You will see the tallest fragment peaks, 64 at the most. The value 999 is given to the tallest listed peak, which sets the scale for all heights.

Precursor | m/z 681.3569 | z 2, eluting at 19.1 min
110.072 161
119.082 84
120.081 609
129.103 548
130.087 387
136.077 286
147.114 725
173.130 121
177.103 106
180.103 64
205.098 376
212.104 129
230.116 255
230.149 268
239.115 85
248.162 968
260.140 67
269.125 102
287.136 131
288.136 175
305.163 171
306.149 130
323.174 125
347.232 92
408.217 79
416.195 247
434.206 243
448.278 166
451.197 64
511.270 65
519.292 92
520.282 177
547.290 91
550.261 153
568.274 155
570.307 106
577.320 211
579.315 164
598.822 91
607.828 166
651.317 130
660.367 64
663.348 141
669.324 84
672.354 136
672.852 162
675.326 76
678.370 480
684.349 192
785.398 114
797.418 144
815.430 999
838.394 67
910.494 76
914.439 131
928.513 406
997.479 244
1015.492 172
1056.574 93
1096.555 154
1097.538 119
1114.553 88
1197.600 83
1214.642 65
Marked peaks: 815.430 [y7], 248.162 [y2], 147.114 [y1], 120.081 [Imm-F], 129.103 [y1-H2O], 678.370 [y6], 928.513 [y8], 130.087 [y1-NH3], 205.098 [b2], 230.149 [y2-H2O], 230.116 [int. TQ], 416.195 [b4-H2O], 997.479 [b9-H2O], 434.206 [b4], 577.320 [y5], 684.349 [b6], 520.282 [y9-NH3++], 288.136 [b3-H2O], 1015.492 [b9], 448.278 [y4], 607.828 [y11++], 579.315 [y10++], 672.852 [p-NH3++], 110.072 [Imm-H], 1096.555 [b10-H2O], 797.418 [y7-H2O], 672.354 [p-H2O++], 914.439 [b8], 287.136 [int. GTQ], 306.149 [b3], 212.104 [int. TQ-H2O], 1097.538 [b10-NH3], 785.398 [b7], 570.307 [y10-H2O++], 177.103 [a2], 269.125 [int. GTQ-H2O], 1056.574 [y9], 519.292 [a5], 347.232 [y3], 547.290 [b5], 598.822 [y11-H2O++], 1114.553 [b10], 239.115 [int. HT], 1197.600 [b11-H2O], 408.217 [y7++], 1214.642 [y11]
Interpretation: FGTQIHTETVTK, near certain
Formula: C60H96N16O20 | Calculated mass: 1360.6987 Da | Precursor error: +0.4 ppm | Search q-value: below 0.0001 | Residues the ladder does not order: none

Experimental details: The digesting enzyme was trypsin. Fragmentation was carried out by HCD.